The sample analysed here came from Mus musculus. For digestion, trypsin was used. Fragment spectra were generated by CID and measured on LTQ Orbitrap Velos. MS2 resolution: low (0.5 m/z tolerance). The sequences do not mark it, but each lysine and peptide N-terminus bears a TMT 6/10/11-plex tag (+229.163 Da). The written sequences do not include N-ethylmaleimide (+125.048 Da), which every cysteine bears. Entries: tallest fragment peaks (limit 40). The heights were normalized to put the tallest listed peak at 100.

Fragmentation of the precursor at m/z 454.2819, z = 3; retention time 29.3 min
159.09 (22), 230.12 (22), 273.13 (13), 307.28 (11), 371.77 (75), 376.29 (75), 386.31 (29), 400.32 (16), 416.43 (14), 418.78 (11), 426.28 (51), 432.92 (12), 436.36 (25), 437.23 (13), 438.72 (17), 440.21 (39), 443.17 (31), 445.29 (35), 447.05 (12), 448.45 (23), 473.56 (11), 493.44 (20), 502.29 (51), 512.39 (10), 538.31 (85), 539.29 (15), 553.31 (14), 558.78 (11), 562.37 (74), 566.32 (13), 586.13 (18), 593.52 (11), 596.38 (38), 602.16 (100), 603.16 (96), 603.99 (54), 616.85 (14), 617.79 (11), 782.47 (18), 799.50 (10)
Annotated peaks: 159.09: W immonium, 307.28: b4^2+, 376.29: y1, 386.31: b1, 400.32: b5^2+, 448.45: parent-H2O^3+, 493.44: b6^2+, 538.31: b3-H2O, 539.29: b3-H2O M+1, 562.37: y2, 799.50: b5
Shortlist: {"RAVGWWK": "very strong, 98%"}
Molecular formula: C60[13C]8H103N15[15N]2O12; Calculated mass: 1359.8181 Da; Intensity explained: 31%; Backbone bonds with an ion: 4 of 6; Species: Mus musculus